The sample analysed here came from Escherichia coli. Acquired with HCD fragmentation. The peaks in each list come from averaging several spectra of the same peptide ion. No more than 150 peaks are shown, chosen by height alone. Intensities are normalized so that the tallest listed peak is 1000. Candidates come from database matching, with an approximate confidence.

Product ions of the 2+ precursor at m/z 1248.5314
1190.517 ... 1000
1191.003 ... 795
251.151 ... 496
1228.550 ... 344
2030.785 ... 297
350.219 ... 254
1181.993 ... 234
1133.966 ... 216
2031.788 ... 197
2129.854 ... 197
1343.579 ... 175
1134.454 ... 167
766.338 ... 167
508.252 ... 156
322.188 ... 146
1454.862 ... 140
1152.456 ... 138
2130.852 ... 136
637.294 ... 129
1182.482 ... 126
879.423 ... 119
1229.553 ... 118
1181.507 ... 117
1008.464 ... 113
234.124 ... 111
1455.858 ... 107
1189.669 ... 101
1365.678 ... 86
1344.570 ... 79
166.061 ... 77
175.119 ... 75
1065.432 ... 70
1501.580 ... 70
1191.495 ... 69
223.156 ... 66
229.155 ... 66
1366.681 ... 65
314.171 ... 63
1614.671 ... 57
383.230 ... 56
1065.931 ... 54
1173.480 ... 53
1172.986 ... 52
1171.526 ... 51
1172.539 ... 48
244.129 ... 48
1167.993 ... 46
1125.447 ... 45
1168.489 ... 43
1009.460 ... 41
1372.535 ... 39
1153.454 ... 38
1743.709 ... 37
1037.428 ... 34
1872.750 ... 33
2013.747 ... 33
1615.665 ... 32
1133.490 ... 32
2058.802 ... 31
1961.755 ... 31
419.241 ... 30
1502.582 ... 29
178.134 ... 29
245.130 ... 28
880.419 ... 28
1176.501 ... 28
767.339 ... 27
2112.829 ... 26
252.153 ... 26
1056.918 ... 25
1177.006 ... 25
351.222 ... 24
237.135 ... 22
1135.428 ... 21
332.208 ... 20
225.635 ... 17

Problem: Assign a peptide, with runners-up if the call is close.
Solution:
1. LHVC(cam)GNNPTC(cam)DGYEIEEGEFR [99%]

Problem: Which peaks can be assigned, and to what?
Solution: y1 (175.119), a2 (223.156), b2 (251.151), b2+i (252.153), y2 (322.188), b3-H2O (332.208), b3 (350.219), b3+i (351.222), y4 (508.252), y5 (637.294), y6 (766.338), y6+i (767.339), y7 (879.423), y7+i (880.419), y8 (1008.464), y8+i (1009.460), y9 (1171.526), y9+i (1172.539), y10 (1228.550), y10+i (1229.553), y11 (1343.579), y11+i (1344.570)

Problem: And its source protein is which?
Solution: DNA topoisomerase 1 (topA, P06612), residues 680 to 700.

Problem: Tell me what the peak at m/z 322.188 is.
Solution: m/z: 322.188 | Ion: y2 | Description: the last 2 residues (FR), charge 1+

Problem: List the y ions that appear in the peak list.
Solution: y1, y2, y4, y5, y6, y7, y8, y9, y10 and y11.